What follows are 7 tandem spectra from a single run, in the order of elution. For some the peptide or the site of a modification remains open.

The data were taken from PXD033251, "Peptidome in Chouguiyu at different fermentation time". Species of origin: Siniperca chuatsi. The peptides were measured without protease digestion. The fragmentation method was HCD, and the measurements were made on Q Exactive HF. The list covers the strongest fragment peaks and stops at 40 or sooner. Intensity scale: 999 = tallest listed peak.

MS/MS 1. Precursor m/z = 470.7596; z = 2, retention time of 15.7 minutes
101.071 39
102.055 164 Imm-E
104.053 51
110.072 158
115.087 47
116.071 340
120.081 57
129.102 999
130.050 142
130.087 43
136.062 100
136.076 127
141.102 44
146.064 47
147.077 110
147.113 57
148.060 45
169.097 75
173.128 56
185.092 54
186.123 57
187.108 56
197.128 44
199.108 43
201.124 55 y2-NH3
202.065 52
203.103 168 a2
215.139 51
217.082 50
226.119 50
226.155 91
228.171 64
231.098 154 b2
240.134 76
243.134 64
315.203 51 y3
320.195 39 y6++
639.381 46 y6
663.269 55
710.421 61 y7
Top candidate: TEAPLNPKA
Confidence: 60%
Also possible: anything else 40%

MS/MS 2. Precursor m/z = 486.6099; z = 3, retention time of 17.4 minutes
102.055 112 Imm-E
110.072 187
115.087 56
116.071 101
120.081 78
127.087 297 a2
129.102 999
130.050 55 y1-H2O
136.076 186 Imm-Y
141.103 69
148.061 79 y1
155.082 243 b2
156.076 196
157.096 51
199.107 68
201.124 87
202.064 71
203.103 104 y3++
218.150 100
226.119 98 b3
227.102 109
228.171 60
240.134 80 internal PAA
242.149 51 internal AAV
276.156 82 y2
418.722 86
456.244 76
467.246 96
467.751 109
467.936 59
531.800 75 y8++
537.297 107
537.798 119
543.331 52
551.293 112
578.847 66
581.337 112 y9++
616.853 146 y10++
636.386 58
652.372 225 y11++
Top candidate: GPAAVYLRKPEKE
Confidence: 99%
Also possible: none
Formula: C66H108N18O19
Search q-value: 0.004

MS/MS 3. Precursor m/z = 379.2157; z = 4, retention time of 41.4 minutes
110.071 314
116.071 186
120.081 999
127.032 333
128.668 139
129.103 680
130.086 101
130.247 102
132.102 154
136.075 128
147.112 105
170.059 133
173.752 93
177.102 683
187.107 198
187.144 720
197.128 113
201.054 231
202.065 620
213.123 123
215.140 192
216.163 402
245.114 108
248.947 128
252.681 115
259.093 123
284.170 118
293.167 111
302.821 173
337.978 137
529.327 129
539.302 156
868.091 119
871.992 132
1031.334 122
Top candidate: no reliable match

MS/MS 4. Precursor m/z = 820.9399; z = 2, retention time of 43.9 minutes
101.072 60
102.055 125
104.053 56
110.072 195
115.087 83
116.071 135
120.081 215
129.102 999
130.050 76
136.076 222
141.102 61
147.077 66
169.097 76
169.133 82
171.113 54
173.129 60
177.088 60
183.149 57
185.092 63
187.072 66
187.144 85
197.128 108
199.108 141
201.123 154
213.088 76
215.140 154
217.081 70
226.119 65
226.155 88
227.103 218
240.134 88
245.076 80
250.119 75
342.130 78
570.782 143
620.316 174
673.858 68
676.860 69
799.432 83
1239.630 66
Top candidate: unknown

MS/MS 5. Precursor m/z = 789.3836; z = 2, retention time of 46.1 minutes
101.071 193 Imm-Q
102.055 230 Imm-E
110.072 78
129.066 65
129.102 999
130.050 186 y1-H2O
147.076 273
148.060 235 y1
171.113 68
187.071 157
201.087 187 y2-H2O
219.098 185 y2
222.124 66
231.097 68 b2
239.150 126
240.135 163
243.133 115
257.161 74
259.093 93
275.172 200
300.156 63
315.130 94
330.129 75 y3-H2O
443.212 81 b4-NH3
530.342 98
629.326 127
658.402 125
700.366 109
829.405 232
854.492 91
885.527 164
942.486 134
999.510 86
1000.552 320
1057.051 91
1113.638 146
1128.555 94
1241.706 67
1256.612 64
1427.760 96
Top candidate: TEKTEIQSALEEAE
Confidence: 60%
Also possible: anything else 40%

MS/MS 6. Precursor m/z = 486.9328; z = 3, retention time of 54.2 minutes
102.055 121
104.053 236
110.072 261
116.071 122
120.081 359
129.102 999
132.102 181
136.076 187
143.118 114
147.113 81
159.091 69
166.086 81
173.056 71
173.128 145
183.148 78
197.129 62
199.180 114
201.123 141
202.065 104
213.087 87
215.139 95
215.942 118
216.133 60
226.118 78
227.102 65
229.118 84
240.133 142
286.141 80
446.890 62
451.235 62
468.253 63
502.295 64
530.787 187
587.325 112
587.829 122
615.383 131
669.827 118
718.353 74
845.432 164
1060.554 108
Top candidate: not identified

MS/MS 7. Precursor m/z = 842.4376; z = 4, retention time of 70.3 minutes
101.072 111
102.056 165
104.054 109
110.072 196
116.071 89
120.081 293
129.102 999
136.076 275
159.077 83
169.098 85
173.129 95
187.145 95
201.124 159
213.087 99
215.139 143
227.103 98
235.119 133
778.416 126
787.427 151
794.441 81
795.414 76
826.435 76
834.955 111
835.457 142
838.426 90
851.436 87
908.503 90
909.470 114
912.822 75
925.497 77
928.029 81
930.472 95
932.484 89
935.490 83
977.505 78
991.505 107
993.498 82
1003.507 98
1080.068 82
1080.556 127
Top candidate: unidentified